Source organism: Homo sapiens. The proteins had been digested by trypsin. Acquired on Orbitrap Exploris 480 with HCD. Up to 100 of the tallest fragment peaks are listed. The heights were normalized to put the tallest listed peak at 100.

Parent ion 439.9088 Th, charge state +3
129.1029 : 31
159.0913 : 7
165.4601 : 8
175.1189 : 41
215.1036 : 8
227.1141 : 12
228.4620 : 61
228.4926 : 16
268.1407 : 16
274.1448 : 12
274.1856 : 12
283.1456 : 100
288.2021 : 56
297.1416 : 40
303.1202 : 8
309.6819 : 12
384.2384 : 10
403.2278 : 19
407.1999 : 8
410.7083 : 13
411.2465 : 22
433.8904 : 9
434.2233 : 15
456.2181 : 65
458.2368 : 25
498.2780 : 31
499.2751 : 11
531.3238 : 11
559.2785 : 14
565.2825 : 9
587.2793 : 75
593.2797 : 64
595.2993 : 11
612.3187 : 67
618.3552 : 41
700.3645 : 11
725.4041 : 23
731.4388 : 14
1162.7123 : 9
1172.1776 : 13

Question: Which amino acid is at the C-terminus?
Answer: R, arginine.

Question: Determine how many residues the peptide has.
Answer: 11 residues in total.

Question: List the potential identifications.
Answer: RATEEISKDLR
Reliability: 0.99
Other contenders: none

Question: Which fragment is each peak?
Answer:
y1	175.12
y2	288.20
y3	403.23
y4	531.32
y5	618.36
y5(2+)	309.68
y6	731.44
b4	458.24
b5	587.28
b6	700.36
a5	559.28

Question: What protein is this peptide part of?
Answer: ATPase family AAA domain-containing protein 3B (ATAD3B, Q5T9A4), residues 420 to 430.